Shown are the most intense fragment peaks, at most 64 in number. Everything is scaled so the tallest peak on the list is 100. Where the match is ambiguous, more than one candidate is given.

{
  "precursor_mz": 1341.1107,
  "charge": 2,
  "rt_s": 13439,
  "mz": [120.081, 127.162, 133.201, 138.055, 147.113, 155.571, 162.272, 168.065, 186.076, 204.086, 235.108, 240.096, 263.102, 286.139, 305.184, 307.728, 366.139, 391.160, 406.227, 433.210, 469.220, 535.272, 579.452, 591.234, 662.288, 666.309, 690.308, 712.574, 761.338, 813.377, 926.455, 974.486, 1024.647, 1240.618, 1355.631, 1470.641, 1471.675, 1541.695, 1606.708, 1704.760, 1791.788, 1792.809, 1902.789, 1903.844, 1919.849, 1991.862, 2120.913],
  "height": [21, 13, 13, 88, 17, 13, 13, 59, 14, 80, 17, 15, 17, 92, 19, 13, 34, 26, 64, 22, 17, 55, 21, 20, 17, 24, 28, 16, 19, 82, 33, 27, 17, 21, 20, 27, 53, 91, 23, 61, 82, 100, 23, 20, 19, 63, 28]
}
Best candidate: AVDFQEAQSYADDNSLLFMETSAK with an M+1 precursor
Estimated probability: 90%
Also possible: none found
Modified residues: none; Calculated monoisotopic mass: 2679.2010 Da; Matched intensity: 50%; Organism: Homo sapiens; Neutral mass: 2680.207 Da (M+1 peak)
Identified fragments:
286.139: b3
1541.695: y14
1791.788: y16
813.377: y7
406.227: y4
1704.760: y15
535.272: y5
926.455: y8
690.308: b6
391.160: internal DFQ
666.309: y6
433.210: b4
1240.618: y11
120.081: Imm-F
1355.631: y12
305.184: y3
1919.849: y17
761.338: b7
147.113: y1
235.108: internal YA
263.102: internal DF

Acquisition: Sample species: Homo sapiens. The sample: fraction: 04. Peptides were generated by digestion with trypsin. Ion dissociation was performed by HCD.